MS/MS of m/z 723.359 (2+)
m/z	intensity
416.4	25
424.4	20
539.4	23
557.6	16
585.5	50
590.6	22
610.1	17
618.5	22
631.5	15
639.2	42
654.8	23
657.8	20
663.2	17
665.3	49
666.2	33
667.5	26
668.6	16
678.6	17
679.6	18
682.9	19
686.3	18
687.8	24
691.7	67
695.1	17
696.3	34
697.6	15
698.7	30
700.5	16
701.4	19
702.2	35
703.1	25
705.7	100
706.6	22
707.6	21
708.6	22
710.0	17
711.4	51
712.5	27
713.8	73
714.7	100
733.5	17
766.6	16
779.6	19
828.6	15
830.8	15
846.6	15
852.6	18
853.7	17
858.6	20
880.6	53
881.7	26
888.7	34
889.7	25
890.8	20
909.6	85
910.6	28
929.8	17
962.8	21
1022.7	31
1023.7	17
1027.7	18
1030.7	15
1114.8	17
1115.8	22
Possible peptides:
#1 LYFIGGGAGAGSTM(+15.99)K (0.99)
Monoisotopic mass: 1444.7021 Da; Share of listed intensity explained: 24%; Cleavages seen: 7 of 14; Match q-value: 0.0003; Precursor neutral mass: 1444.703 Da
Fragment annotation:
ion	m/z
y5	539.4
y7	667.5
y10	852.6
y11	909.6
y12	1022.7
y13²⁺	585.5
b3	424.4
b7	708.6
b8	779.6
precursor-H2O²⁺	714.7
y11 iso1	910.6
y12 iso1	1023.7

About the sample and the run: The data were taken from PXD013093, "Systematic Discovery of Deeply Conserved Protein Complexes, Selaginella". The sample was obtained from Selaginella moellendorffii. Experimental condition: run type: fraction series; material: green tissue; extract: native protein extract, size exclusion chromatography; fraction: SEC fraction 05. Digestion: trypsin. MS used: Orbitrap Fusion Lumos. Expect fragment mass errors of up to 0.5 m/z.